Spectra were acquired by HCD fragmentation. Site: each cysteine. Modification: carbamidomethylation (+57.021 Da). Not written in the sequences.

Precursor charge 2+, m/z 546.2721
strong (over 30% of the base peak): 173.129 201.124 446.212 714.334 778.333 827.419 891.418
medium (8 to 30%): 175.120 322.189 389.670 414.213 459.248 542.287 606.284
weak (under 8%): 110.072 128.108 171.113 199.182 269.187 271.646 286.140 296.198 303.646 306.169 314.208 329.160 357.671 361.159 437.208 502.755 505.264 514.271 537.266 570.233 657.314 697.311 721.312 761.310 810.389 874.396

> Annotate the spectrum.
175.120: y1 +R
322.189: y2 +F
459.248: y3 +H
606.284: y4 +M[Oxidation]
303.646: y4(2+)
721.312: y5 +D
361.159: y5(2+)
778.333: y6 +G
389.670: y6(2+)
891.418: y7 +L
446.212: y7(2+)
502.755: y8(2+) +L
201.124: b2 +SL
314.208: b3 +L
542.287: y4-64
271.646: y4-64(2+)
657.314: y5-64
329.160: y5-64(2+)
714.334: y6-64
761.310: y6-17
357.671: y6-64(2+)
827.419: y7-64
874.396: y7-17
414.213: y7-64(2+)
437.208: y7-18(2+)
296.198: b3-18
173.129: a2
514.271: precursor-64(2+)
537.266: precursor-18(2+)
171.113: internal LG
286.140: internal LGD
110.072: immonium H

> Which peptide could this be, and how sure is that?
1. SLLGDM[Oxidation]HFR, 99%

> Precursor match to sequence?
The calculated m/z equals 546.2688; accordingly, the error equals +6.1 ppm.